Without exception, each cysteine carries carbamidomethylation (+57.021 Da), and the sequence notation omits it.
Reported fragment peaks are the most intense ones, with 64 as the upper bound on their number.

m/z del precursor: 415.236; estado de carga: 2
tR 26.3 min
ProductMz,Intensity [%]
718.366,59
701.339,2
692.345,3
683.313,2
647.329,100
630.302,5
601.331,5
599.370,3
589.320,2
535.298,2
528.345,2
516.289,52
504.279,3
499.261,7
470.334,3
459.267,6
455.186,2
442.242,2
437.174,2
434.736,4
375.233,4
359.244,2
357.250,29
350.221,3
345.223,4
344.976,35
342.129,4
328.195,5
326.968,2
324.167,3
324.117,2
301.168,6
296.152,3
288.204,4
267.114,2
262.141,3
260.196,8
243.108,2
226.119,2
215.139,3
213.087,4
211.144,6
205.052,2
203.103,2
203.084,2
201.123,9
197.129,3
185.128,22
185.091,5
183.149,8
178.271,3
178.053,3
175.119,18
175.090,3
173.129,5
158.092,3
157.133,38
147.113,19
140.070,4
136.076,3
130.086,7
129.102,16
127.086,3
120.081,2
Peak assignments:
357.250,y3+
147.113,y1+
129.102,y1-H2O+
260.196,y2+
130.086,y1-NH3+
213.087,b2-H2O+
342.129,b3-H2O+
470.334,y4+
599.370,y5+
203.103,a2+
Hits:
* ETEIPLK, probability 0.90
Modified residues: none | Chemical formula: C37H64N8O13 | Explained intensity: 16% | Cleavages seen: 5 of 6 | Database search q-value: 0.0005 | Protein match: Cytochrome P450 3A13 (Cyp3a13, Q64464) | Position in protein: 470-476 | Protein's organism: Mus musculus | Observed mass: 828.457 Da | Residues whose order the peaks leave open: E1-T2
Probable co-eluting peptide: LAMGNGLR (2+, m/z 416.23): y1+ 175.119, b2+ 185.128, y2+ 288.204, y3+ 345.223, y4+ 459.267, y5+ 516.289, y6+ 647.329, y7+ 718.366

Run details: The sample is from Mus musculus. Conditions of this sample: material: liver; time: adult; extract: 80S ribosome (monosome) proteins. Cleavage enzyme: trypsin. The spectra come from Orbitrap Fusion Lumos, and fragmentation was by HCD.